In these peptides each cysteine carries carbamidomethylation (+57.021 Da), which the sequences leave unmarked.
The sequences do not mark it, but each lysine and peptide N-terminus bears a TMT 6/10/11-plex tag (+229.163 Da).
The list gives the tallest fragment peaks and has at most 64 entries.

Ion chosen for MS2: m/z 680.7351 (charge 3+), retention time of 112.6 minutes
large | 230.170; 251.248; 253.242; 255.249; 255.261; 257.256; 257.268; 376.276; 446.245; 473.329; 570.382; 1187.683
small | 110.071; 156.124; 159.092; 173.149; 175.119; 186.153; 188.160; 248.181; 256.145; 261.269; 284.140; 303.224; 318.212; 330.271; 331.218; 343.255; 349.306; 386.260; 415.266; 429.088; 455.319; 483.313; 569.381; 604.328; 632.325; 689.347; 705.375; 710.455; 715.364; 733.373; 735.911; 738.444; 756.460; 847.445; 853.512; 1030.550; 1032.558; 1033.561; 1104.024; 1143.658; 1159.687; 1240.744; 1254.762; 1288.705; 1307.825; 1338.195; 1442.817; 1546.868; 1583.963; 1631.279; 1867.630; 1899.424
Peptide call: TDWTPKPWPPK
Confidence in the match: firm, 99%
Competing matches: none
Mods: only the fixed ones | Molecular formula: C90[13C]12H153N18[15N]3O22 | Precursor mass error: +1.1 ppm | Backbone bonds with an ion: 9 of 10 | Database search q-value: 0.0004 | Measured neutral mass: 2039.183 Da | Residues the ladder does not order: P5-K6
Fragment matches:
159.092  immonium W
230.170  whole tag
303.224  a1
331.218  b1
376.276  y1
446.245  b2
455.319  y2-H2O
473.329  y2
570.382  y3
604.328  a3
632.325  b3
705.375  a4
715.364  b4-H2O
733.373  b4
735.911  b8 2+
756.460  y4
853.512  y5
1159.687  a6
1187.683  b6
1307.825  y7

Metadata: Source organism: Cyprinodon variegatus. Sample conditions: run type: fraction series; material: liver; sex: male; TMT mix: 5 ethinyl estradiol 100 ng/L pools and 5 solvent control (DMSO) pools; time: 7 days exposure. Protease used: trypsin. Instrument used: LTQ Orbitrap Elite.